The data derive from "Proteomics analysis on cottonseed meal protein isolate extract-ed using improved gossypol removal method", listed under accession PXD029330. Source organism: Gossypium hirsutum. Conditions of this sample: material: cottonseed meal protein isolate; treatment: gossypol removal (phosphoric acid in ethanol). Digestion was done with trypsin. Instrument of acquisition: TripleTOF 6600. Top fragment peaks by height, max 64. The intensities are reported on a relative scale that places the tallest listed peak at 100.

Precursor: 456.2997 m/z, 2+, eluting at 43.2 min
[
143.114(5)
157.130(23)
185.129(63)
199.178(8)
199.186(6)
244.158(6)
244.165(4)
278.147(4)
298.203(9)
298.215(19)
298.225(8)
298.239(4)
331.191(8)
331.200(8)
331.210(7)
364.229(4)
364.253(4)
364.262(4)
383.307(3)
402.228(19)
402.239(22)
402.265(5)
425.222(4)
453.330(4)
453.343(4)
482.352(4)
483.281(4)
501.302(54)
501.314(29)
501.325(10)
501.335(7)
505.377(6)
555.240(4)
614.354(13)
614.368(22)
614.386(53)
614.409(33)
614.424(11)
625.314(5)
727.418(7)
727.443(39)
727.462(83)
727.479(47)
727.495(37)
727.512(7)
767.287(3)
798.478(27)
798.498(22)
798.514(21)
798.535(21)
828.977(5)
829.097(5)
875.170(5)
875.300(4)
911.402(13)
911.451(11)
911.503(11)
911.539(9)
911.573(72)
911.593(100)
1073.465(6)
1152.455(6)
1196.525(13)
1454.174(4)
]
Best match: LALLVASPK (confidence 0.99)
Mods: none
Molecular formula: C43H78N10O11
Calculated monoisotopic mass: 910.5852 Da
Mass error: -0.3 ppm
Matched intensity: 36%
Bonds covered: 7 of 8
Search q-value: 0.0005
Interpreted peaks:
  185.129 b(2)
  244.165 y(2)
  298.215 b(3)
  331.200 y(3)
  402.239 y(4)
  501.302 y(5)
  614.386 y(6)
  727.479 y(7)
  798.514 y(8)
  911.593 p